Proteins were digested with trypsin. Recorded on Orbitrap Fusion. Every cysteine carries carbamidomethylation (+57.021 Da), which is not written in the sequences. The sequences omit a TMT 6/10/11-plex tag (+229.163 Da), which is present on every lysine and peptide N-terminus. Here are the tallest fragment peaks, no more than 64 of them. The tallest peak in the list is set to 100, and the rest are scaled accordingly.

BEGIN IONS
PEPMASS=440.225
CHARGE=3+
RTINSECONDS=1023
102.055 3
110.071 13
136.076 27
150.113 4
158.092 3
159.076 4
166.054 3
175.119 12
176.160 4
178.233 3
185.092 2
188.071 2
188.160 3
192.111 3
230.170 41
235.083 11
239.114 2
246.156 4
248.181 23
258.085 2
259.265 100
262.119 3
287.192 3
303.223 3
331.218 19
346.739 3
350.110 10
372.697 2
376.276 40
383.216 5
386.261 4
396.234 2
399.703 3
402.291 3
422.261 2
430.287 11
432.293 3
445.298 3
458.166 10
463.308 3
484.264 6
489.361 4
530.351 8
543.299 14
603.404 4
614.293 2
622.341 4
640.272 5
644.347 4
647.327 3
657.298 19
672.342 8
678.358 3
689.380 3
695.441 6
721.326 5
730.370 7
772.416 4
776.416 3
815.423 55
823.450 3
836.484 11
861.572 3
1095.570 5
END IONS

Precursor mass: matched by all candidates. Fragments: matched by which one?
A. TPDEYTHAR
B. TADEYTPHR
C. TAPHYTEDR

A
How many b and y ions match? 9 for A, 2 for B and 2 for C.

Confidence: 99%
Ions assigned: intact tag (230.170), imm Y (136.076), b1 (331.218), b3 (543.299), imm H (110.071), y1 (175.119), b4 (672.342), y4 (484.264), y3 (383.216), a4 (644.347), y2 (246.156), a1 (303.223), y5 (647.327), imm E (102.055), y3++ (192.111), y1-NH3 (158.092)